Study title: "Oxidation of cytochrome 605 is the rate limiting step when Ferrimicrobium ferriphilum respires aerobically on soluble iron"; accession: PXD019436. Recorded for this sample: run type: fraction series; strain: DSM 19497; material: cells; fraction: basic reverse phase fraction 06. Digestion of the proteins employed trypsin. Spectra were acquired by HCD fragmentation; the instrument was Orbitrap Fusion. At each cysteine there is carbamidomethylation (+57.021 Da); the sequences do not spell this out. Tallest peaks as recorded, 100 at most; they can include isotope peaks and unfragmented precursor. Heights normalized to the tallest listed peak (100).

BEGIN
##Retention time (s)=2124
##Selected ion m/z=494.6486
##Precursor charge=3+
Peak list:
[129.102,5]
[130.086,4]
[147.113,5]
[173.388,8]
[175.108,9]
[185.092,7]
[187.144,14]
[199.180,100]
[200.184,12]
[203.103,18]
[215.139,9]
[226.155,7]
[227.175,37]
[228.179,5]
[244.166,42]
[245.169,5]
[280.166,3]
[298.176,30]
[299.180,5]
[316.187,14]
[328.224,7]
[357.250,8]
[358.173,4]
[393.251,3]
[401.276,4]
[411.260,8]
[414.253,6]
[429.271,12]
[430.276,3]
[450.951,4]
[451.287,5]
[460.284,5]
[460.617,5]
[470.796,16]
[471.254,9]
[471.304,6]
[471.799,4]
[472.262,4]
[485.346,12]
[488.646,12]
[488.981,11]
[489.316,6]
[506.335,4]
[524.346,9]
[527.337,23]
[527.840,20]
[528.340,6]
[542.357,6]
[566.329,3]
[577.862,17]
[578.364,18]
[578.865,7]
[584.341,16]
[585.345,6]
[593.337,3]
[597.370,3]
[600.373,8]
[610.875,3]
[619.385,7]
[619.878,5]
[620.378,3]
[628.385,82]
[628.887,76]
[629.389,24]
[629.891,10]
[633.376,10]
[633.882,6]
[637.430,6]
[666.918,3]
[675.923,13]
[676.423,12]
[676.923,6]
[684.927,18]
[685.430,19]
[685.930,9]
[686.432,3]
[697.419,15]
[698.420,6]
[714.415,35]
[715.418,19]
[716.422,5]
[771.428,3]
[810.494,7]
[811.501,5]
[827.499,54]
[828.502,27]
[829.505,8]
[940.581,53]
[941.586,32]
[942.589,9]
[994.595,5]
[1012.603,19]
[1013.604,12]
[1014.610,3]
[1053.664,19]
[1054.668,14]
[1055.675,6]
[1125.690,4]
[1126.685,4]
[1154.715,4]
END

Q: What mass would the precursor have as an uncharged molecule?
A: 1480.924 Da; that is (m/z − 1.00728) times 3.

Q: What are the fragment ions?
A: 147.113 is y1; 244.166 is y2; 357.250 is y3; 485.346 is y4; 600.373 is y5; 714.415 is y6; 827.499 is y7; 414.253 is y7^2; 940.581 is y8; 470.796 is y8^2; 1053.664 is y9; 527.337 is y9^2; 1154.715 is y10; 577.862 is y10^2; 628.385 is y11^2; 684.927 is y12^2; 227.175 is b2; 328.224 is b3; 429.271 is b4; 542.357 is b5; 1125.690 is b10; 129.102 is y1-H2O; 130.086 is y1-NH3; 226.155 is y2-H2O; 619.385 is y11-H2O^2; 675.923 is y12-H2O^2; 411.260 is b4-H2O; 524.346 is b5-H2O; 637.430 is b6-H2O; 199.180 is a2; 401.276 is a4; 488.646 is parent-H2O^3; 175.108 is int. TT-CO; 185.092 is int. TT-H2O; 187.144 is int. LT-CO; 203.103 is int. TT; 215.139 is int. LT; 298.176 is int. LTT-H2O; 316.187 is int. LTT; 358.173 is int. NDK; 471.254 is int. LNDK; 200.184 is a2 iso1; 228.179 is b2 iso1; 245.169 is y2 iso1; 299.180 is int. LTT-H2O iso1; 430.276 is b4 iso1; 472.262 is int. LNDK iso1; 488.981 is parent-H2O^3 iso1; 489.316 is parent-H2O^3 iso2; 527.840 is y9^2 iso1; 528.340 is y9^2 iso2; 578.364 is y10^2 iso1; 578.865 is y10^2 iso2; 628.887 is y11^2 iso1; 629.389 is y11^2 iso2; 629.891 is y11^2 iso3; 676.423 is y12-H2O^2 iso1; 676.923 is y12-H2O^2 iso2; 685.430 is y12^2 iso1; 685.930 is y12^2 iso2; 686.432 is y12^2 iso3; 715.418 is y6 iso1; 716.422 is y6 iso2; 828.502 is y7 iso1; 829.505 is y7 iso2; 941.586 is y8 iso1; 942.589 is y8 iso2; 1054.668 is y9 iso1; 1055.675 is y9 iso2; 1126.685 is b10 iso1

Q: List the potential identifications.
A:
- LLTTILLNDKLPK, probability 0.99

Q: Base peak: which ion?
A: Peak m/z 199.180 -> a2: the first 2 residues (LL), charge 1+, minus CO.